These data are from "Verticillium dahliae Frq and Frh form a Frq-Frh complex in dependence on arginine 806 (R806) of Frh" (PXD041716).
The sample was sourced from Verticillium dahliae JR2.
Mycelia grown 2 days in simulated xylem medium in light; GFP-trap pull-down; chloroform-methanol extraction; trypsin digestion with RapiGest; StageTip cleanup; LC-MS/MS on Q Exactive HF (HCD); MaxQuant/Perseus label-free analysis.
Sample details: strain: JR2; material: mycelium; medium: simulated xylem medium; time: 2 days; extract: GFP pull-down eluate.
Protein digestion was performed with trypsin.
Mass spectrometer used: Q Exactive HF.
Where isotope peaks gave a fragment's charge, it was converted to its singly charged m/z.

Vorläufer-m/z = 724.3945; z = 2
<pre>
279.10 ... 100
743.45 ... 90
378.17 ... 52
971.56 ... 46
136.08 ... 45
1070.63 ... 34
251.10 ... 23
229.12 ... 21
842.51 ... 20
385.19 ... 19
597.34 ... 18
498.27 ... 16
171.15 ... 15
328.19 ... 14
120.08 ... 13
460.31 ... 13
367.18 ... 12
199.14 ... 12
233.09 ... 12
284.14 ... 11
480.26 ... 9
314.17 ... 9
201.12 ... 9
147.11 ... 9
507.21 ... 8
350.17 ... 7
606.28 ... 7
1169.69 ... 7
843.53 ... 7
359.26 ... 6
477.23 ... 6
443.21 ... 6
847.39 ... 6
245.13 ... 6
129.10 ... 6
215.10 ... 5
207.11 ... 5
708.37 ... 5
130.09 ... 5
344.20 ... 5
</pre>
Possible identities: {"YDVVEVPWTLVK": "99%"}
PTMs: none; Formula: C70H106N14O19; Precursor mass error: -1.0 ppm; Bonds covered: 8 of 11; Order taken from the database: Y1-D2, P7-W8, L10-V11
Interpreted peaks: y1-H2O at 129.10 | y1-NH3 at 130.09 | Y immonium at 136.08 | y1 at 147.11 | int(VV-CO) at 171.15 | int(VV) at 199.14 | int(VE-CO) at 201.12 | int(DV) at 215.10 | int(VE) at 229.12 | a2 at 251.10 | b2 at 279.10 | int(PW) at 284.14 | int(DVV) at 314.17 | int(VVE) at 328.19 | a3 at 350.17 | y3 at 359.26 | int(PWT-H2O) at 367.18 | b3 at 378.17 | int(PWT) at 385.19 | int(DVVE) at 443.21 | y4 at 460.31 | b4 at 477.23 | int(PWTL) at 498.27 | int(PWTLV) at 597.34 | b5 at 606.28 | y6 at 743.45 | y7 at 842.51 | y8 at 971.56 | y9 at 1070.63 | y10 at 1169.69